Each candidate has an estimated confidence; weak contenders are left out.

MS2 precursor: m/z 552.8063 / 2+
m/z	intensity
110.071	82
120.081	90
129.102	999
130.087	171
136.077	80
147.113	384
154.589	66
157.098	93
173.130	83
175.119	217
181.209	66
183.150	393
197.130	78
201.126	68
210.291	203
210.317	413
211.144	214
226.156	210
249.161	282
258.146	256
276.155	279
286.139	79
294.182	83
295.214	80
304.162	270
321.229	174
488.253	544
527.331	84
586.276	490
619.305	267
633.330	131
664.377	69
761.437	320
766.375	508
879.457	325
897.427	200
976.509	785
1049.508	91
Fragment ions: y1+ +R 175.119 | y2+ +E 304.162 | y5+ +SVE 619.305 | y6+ +F 766.375 | y7+ +L 879.457 | y8+ +P 976.509 | b2+ +KP 226.156 | b3-H2O+ 321.229 | imm(F) 120.081
Hits:
  KPLFSVEER (confidence 99%)
Elemental formula: C50H81N13O15
Theoretical neutral mass: 1103.5975 Da
Precursor mass error: +0.5 ppm
Explained intensity: 31%
Bonds covered: 6 of 8
Species: Bacillus subtilis

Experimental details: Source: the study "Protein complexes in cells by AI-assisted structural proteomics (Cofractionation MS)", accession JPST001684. Organism(s): Bacillus subtilis subsp. subtilis str. 168. Proteins were digested with trypsin. MS instrument: Q Exactive.